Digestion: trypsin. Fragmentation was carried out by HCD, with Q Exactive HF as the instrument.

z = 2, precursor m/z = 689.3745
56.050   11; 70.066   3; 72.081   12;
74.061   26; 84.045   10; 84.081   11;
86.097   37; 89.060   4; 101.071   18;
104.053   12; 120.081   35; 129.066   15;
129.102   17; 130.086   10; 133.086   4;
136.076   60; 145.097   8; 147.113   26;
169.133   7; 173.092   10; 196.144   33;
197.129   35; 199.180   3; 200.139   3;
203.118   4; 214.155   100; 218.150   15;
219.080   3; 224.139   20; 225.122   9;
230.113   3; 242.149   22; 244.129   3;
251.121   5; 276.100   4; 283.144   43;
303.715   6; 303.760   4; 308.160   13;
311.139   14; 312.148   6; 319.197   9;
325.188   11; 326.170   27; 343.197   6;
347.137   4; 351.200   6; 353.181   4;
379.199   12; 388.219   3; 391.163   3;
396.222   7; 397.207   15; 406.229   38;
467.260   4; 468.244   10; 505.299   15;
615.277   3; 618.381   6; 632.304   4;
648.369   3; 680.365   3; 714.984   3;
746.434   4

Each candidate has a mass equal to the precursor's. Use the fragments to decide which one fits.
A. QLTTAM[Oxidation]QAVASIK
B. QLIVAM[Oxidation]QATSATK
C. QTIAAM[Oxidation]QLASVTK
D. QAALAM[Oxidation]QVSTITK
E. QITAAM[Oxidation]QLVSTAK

Answer: E
Matched b and y ion counts: 3 for A, 4 for B, 7 for C, 1 for D and 10 for E.

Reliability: 99%
Peak assignments: a2 214.155, y4 406.229, Imm-L/I 86.097, b3-NH3 326.170, y1 147.113, Imm-T 74.061, b2 242.149, b2-H2O 224.139, a1 101.071, y1-H2O 129.102, y2 218.150, y5 505.299, b4-NH3 397.207, Imm-M 104.053, Imm-V 72.081, b3-H2O 325.188, Imm-K-NH3 84.081, Imm-Q-NH3 84.045, y1-NH3 130.086, b5-NH3 468.244, TA internal 173.092, b2-NH3 225.122, y3 319.197, TA-CO internal 145.097, b4-H2O 396.222, y6 618.381, b3 343.197, AM[Oxidation]Q internal 347.137, b5-H2O 467.260, y7 746.434, M[Oxidation]Q internal 276.100, b6 632.304, TAA internal 244.129, b6-NH3 615.277, TAAM[Oxidation] internal 391.163, y4-H2O 388.219, y2-H2O 200.139, AM[Oxidation] internal 219.080, precursor-H2O(2+) 680.365